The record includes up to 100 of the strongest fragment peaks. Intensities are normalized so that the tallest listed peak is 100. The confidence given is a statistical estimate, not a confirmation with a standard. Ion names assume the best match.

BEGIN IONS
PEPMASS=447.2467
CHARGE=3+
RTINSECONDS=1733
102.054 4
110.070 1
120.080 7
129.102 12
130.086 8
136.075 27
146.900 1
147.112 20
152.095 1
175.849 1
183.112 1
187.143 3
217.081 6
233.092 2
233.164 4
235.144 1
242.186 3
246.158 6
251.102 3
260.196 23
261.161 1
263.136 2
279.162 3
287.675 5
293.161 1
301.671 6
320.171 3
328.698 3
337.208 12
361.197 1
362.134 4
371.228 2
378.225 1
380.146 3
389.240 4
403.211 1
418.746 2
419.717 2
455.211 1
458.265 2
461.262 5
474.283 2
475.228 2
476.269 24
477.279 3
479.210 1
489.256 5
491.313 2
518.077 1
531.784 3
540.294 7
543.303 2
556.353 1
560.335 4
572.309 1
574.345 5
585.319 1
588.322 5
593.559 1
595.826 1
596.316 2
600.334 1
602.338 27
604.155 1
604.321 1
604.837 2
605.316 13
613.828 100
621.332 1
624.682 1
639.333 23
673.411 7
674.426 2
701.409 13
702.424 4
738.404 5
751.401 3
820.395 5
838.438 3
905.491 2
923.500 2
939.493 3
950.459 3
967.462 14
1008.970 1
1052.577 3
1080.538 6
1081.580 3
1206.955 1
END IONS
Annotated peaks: 147.112 [y_1] | 260.196 [y_2] | 389.240 [y_3] | 476.269 [y_4] | 639.333 [y_5] | 320.171 [y_5^2] | 738.404 [y_6] | 540.294 [y_9^2] | 613.828 [y_10^2] | 261.161 [b_2] | 474.283 [b_4] | 602.338 [b_5] | 301.671 [b_5^2] | 701.409 [b_6] | 1080.538 [b_9] | 129.102 [y_1-H2O] | 130.086 [y_1-NH3] | 242.186 [y_2-H2O] | 371.228 [y_3-H2O] | 458.265 [y_4-H2O] | 621.332 [y_5-H2O] | 361.197 [y_6-NH3^2] | 531.784 [y_9-NH3^2] | 605.316 [y_10-NH3^2] | 585.319 [b_5-NH3] | 293.161 [b_5-NH3^2] | 588.322 [b_10-H2O^2] | 233.164 [a_2] | 574.345 [a_5] | 673.411 [a_6] | 217.081 [int SE] | 233.092 [int YS-H2O] | 235.144 [int VY-CO] | 251.102 [int YS] | 263.136 [int VY] | 362.134 [int YSE-H2O] | 380.146 [int YSE] | 479.210 [int VYSE] | 489.256 [int FRGQ] | 102.054 [immonium E] | 120.080 [immonium F] | 136.075 [immonium Y]
Top candidate: IFRGQVYSELK [0.99]
Modifications: none
Chemical formula: C62H98N16O17
Calculated monoisotopic mass: 1338.7296 Da
Matched intensity: 76%
From protein: DNA dC->dU-editing enzyme APOBEC-3G (APOBEC3G, Q9HC16)
Observed mass: 1338.718 Da

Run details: Origin (species): Homo sapiens. Proteolytic enzyme: trypsin. Acquired with HCD fragmentation.